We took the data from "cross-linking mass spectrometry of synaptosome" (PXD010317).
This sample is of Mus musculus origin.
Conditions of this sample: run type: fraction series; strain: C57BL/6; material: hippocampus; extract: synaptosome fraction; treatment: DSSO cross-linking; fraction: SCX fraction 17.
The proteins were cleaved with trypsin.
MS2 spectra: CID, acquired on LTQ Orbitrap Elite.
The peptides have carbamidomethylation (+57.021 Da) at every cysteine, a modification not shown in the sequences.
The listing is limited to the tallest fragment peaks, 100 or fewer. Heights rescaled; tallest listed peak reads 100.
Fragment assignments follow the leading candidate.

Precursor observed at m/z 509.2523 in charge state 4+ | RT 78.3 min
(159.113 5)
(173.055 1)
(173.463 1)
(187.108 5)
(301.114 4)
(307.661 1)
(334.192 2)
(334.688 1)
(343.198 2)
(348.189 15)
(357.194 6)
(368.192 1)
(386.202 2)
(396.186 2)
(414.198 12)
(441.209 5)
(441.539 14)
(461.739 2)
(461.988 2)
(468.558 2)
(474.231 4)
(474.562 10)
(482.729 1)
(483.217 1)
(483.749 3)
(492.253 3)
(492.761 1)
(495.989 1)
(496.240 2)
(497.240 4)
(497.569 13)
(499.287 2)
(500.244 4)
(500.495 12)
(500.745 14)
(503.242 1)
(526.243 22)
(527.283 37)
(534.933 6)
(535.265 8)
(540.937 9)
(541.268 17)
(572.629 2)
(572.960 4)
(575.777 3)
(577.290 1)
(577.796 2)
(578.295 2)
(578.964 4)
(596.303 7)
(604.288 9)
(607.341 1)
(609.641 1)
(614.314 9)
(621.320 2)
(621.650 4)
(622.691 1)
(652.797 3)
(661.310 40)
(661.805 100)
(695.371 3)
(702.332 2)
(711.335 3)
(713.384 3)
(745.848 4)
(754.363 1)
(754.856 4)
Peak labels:
ion	m/z
y8 2+	482.73
y9 2+	526.24
y10 2+	575.78
y11 2+	604.29
y12 2+	661.31
y12 3+	441.21
y13 3+	474.23
y14 2+	754.36
y14 3+	503.24
y15 3+	540.94
y17 3+	621.32
b2	173.06
b3	301.11
b4	414.20
b5	527.28
b6	614.31
b7	713.38
y12-NH3 2+	652.80
y13-NH3 2+	702.33
y14-NH3 2+	745.85
b4-H2O	396.19
b6-H2O	596.30
b7-H2O	695.37
a4	386.20
a5	499.29
GVSV internal	343.20
y15 3+ 13C	541.27
Proposed peptides:
- GDQLLSVNGVSVEGEHHEK	firm
Modified residues: none
Chemical formula: C85H136N26O32
Precursor mass error: -0.6 ppm
Explained intensity: 44%
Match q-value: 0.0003
Residues whose order the peaks leave open: G1-D2, V12-K19